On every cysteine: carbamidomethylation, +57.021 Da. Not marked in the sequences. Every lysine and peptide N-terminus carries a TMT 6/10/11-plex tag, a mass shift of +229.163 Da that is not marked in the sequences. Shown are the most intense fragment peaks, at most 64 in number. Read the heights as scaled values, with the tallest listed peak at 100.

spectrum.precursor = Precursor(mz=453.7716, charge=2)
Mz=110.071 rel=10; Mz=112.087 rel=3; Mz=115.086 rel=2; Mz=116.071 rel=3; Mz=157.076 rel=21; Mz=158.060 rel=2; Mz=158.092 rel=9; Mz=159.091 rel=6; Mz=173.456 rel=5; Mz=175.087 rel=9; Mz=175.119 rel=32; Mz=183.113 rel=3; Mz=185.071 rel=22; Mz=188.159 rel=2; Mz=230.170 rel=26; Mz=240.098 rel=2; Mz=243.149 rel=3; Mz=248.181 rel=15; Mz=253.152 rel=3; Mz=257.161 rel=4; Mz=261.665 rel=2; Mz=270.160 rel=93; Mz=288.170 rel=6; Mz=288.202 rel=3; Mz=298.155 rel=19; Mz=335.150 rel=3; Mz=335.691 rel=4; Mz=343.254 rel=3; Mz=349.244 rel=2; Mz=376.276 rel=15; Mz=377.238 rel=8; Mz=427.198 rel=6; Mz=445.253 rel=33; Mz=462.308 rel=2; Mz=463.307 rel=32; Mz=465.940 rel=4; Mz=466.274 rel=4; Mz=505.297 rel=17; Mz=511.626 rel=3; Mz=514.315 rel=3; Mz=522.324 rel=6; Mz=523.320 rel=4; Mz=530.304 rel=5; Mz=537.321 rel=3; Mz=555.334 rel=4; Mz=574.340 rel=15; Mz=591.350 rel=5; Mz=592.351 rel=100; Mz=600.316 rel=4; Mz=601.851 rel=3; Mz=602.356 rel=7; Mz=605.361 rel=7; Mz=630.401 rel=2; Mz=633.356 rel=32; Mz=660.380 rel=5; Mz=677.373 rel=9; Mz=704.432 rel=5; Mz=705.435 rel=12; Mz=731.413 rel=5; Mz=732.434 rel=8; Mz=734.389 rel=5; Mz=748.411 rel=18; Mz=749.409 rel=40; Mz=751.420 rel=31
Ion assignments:
175.119  y1
288.202  y2
530.304  y6
377.238  b1
505.297  b3
158.092  y1-17
349.244  a1
112.087  imm(R-17)
230.170  intact tag
Proposed sequence: FAGGGLR, 0.90
Chemical formula: C38[13C]4H68N11[15N]O10 | Monoisotopic mass: 905.5286 Da | Mass error: +0.1 ppm | Share of listed intensity explained: 14% | Protein: Sperm acrosome membrane-associated protein 6 (SPACA6, W5XKT8) | Protein's organism: Homo sapiens | Precursor neutral mass: 905.529 Da

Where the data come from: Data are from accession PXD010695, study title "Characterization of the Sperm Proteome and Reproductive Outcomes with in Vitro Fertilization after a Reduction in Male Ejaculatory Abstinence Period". Sample source (organism): Homo sapiens. Experimental condition: material: sperm from semen; clinical group: normal. The sample was digested using trypsin. Data were collected with HCD fragmentation on Orbitrap Fusion.